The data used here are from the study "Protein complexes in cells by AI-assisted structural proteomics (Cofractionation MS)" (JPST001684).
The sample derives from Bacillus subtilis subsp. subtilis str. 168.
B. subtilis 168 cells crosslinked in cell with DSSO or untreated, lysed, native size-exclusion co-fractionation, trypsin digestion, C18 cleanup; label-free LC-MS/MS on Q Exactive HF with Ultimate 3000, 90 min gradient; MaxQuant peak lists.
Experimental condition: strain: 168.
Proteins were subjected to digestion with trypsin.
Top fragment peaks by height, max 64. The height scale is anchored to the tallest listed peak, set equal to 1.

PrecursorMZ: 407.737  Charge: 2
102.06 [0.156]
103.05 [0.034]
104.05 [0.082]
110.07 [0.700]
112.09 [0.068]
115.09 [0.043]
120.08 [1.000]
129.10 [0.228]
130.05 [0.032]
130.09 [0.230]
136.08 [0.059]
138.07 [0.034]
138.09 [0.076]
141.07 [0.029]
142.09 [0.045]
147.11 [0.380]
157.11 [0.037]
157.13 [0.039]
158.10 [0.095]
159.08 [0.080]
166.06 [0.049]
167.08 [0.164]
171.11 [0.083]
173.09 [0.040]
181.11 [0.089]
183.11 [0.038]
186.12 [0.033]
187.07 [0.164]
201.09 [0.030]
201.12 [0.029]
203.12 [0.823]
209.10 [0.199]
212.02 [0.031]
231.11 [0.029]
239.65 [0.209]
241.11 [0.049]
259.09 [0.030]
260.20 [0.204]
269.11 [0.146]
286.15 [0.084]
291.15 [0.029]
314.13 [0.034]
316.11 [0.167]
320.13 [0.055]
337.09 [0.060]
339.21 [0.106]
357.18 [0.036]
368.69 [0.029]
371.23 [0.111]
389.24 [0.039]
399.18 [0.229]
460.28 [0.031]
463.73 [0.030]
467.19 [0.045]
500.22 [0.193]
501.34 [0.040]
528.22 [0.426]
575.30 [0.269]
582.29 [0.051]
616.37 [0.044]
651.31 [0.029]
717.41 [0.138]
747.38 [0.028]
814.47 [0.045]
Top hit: PTDVAAIK (likely, 75%)
Measured neutral mass: 813.459 Da
Annotation: y1-H2O+ (129.10) | y1-NH3+ (130.09) | y1+ (147.11) | a2+ (171.11) | y2+ (260.20) | b3+ (314.13) | y5+ (501.34) | y6+ (616.37) | y7+ (717.41) | prec+ (814.47)